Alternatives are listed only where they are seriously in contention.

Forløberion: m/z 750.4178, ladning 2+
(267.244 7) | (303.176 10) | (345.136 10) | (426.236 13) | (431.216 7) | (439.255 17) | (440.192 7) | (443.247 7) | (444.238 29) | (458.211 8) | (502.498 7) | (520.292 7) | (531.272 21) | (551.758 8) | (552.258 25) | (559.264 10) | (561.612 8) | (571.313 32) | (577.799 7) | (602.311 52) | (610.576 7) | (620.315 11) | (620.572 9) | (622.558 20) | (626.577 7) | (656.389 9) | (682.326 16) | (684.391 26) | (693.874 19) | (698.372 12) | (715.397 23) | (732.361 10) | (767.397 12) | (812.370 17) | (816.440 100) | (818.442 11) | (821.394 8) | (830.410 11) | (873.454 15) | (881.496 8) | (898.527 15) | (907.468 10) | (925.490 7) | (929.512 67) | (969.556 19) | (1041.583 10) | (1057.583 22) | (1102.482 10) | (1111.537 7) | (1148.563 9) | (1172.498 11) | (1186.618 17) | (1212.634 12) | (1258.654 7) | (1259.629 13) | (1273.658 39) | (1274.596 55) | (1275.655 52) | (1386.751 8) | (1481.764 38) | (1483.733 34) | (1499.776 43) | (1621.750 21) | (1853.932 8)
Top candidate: IISEQITLASPAEK, probability 99%
Modifications: none
Molecular formula: C66H114N16O23
Theoretical neutral mass: 1498.8243 Da
Precursor error: -2.2 ppm
Share of listed intensity explained: 47%
Backbone bonds with an ion: 10 of 13
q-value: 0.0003
Residues whose order the peaks leave open: P11-K14
Matched peaks: y4 at 444.238, y5 at 531.272, y6 at 602.311, y7 at 715.397, y8 at 816.440, y9 at 929.512, y10 at 1057.583, y11 at 1186.618, y12 at 1273.658, y13 at 1386.751, y13^2 at 693.874, b4 at 443.247, b5 at 571.313, b6 at 684.391, b8 at 898.527, b9 at 969.556, y4-H2O at 426.236, y7-NH3 at 698.372, y10-H2O^2 at 520.292, b8-NH3 at 881.496, internal SEQ at 345.136

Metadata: Digest: trypsin. Instrument: timsTOF Pro.